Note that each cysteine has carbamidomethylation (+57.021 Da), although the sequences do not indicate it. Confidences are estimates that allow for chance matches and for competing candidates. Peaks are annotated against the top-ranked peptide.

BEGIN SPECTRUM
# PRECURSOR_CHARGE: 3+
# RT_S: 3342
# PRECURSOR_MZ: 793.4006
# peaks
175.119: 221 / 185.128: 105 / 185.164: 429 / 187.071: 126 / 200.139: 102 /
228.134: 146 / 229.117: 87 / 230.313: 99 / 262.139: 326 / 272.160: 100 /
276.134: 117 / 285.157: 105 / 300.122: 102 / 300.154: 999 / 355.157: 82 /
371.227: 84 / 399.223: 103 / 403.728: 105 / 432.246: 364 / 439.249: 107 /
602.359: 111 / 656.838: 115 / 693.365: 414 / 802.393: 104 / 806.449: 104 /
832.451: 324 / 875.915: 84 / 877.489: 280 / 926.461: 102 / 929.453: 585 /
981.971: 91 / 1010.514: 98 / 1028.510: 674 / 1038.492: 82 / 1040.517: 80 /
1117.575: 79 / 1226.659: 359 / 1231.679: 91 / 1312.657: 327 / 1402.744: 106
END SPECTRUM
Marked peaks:
  185.128 int. IA
  187.071 b2
  200.139 int. VQ-CO
  228.134 int. VQ
  229.117 int. DL
  262.139 y2
  272.160 a3
  285.157 int. GNI
  300.154 b3
  371.227 a4
  399.223 b4
  432.246 y4
  656.838 y12 2+
  802.393 y15 2+
  875.915 y16 2+
  926.461 y17 2+
  929.453 y8
  981.971 y18-NH3 2+
  1010.514 y9-H2O
  1028.510 y9
  1312.657 y12
Peptide: ADLVQTFSGFGNIVSCHIAVDK
How sure: 0.99
Not ruled out: none close
Elemental formula: C105H164N28O33S; Calculated mass: 2377.1736 Da; Error: +2.7 ppm; Share of listed intensity explained: 59%; Cleavages seen: 11 of 21; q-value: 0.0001; Protein match: RNA recognition motif-containing protein (TGGT1_268200, A0A125YJ74); Protein's organism: Toxoplasma gondii; Residues whose order the peaks leave open: A1-D2, S8-F10, G11-I13, S15-I18, A19-V20, D21-K22

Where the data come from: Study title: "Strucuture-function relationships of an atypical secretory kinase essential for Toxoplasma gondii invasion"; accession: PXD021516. Sample origin: Toxoplasma gondii GT1. Peptides were produced with trypsin as the protease. The data come from Q Exactive Plus.